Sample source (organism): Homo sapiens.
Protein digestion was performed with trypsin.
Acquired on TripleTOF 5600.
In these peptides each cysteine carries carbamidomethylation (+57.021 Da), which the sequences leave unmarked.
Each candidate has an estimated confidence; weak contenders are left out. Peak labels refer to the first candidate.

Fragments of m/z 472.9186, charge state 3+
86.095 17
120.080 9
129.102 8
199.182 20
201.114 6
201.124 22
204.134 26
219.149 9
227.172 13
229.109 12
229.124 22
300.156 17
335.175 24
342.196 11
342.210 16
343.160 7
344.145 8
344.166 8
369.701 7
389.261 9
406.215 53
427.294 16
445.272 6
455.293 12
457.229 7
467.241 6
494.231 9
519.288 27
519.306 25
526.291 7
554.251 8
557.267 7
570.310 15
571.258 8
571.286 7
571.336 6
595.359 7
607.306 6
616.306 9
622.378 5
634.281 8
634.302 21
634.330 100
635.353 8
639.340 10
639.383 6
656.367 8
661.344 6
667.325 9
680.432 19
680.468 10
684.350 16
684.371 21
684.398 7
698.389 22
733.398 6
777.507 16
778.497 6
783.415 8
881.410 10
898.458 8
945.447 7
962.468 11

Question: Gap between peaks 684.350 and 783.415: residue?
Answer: The match is valine (V): gap 99.065, residue mass 99.068.

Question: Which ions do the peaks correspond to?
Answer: L/I immonium (86.10); y1-H2O+ (129.10); a2+ (199.18); y2+ (204.13); b2+ (227.17); internal DLA (300.16); y3+ (335.18); b3+ (342.20); internal IDN (343.16); internal DID (344.15); y4+ (406.22); a4+ (427.29); b4+ (455.29); internal LDID (457.23); prec-NH3+++ (467.24); y5+ (519.29); b5+ (570.31); y6-H2O+ (616.31); y6+ (634.33); b6-NH3+ (667.33); b6+ (684.35); y7+ (733.40); b7+ (783.42); b8-NH3+ (881.41); b8+ (898.46); y9-NH3+ (945.45); y9+ (962.47)

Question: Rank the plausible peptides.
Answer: ILDIDNVDLAMGK
Confidence in the match: near certain, 99%
Close rivals: none in contention

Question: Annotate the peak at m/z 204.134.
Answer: At m/z 204.134 the ion is y2+, which denotes the last 2 residues (GK), charge 1+.

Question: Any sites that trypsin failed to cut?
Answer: It has none.

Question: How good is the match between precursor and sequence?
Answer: With a calculated m/z of 472.9183, the error comes to +0.7 ppm.